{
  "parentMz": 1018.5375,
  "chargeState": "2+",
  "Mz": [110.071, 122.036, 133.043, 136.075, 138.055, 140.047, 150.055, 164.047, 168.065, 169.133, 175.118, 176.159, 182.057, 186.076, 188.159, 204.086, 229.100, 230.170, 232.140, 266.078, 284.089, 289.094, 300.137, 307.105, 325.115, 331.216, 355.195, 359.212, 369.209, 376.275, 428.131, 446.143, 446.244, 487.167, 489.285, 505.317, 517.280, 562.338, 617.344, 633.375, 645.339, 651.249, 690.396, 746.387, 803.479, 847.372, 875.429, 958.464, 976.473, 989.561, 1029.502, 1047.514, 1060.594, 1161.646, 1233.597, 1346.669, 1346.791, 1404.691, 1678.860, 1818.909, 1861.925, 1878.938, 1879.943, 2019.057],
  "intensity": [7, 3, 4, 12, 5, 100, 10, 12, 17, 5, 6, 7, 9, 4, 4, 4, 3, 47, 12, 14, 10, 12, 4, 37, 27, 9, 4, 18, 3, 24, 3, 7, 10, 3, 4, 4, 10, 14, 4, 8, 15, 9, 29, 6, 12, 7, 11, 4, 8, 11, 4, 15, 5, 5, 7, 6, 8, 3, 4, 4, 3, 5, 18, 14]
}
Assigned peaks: cleaved tag at 230.170, y5 at 690.396, y1 at 376.275, b1 at 359.212, b4 at 645.339, b8 at 1047.514, y3 at 562.338, y6 at 803.479, b6 at 875.429, y7 at 989.561, b2 at 446.244, b3 at 517.280, a1 at 331.216, y4 at 633.375, b7 at 976.473, b9 at 1233.597, b5 at 746.387, b10 at 1346.669, y9 at 1161.646, y8 at 1060.594, a3 at 489.285, y2 at 505.317, b8-H2O at 1029.502, a4 at 617.344, b7-H2O at 958.464
Rank 1: [TMT6plex]-ESAQTETAWIGAGEK[TMT6plex] [0.99]
Cleavages seen: 14 of 14 | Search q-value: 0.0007 | Protein: Gelsolin-like domain-containing protein (NEMVEDRAFT_v1g243391, A7S7K4) | Protein positions: 31-45 | Organism: Nematostella vectensis | Neutral mass: 2035.060 Da | Residues whose order the peaks leave open: none

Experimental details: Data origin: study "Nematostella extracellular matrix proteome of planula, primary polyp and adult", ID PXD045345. This one is from Nematostella vectensis. Conditions of this sample: material: decellularized mesoglea (extracellular matrix). Proteins were cut into peptides with trypsin. Analysis was carried out on Q Exactive.